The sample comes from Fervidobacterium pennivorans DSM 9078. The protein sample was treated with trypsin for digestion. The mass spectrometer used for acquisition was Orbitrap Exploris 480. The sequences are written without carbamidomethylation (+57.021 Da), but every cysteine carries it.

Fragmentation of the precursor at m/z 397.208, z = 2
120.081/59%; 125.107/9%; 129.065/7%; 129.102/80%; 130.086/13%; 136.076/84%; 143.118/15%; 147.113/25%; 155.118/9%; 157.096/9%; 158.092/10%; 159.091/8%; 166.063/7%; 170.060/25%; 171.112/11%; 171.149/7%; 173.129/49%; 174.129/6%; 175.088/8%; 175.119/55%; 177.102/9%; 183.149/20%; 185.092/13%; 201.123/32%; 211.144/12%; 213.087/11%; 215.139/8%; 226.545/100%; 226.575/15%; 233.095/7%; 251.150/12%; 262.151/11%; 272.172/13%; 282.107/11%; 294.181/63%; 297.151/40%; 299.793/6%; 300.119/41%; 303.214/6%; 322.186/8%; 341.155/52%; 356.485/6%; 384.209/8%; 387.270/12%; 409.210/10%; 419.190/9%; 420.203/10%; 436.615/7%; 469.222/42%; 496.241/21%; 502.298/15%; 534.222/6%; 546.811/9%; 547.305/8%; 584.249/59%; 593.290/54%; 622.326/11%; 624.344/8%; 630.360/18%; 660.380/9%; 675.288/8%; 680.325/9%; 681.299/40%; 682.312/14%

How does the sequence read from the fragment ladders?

A precursor at m/z 397.208 with charge 2+ means a neutral mass of 792.401 Da.

y ladder (C-terminus first), start = water + proton (19.018):
y1 147.113: +128.095 = K
y2 294.181: +147.068 = F
y3 409.210: +115.029 = D
y4 496.241: +87.031 = S
y5 593.290: +97.049 = P
y6 680.325: +87.035 = S
Interval from the last y ion to the full peptide (MH+): 113.08 = L/I

Sequence matched: LSPSDFK (theoretical mass 792.402 Da). These steps cannot tell L from I.

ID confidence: very strong, 99%
Fragment assignments: imm. F = 120.081, y1-H2O = 129.102, y1-NH3 = 130.086, y1 = 147.113, a2 = 173.129, b2 = 201.123, int(PSD-H2O) = 282.107, y2 = 294.181, y5 2+ = 297.151, int(PSD) = 300.119, y3 = 409.210, y4 = 496.241, y5 = 593.290, y6 = 680.325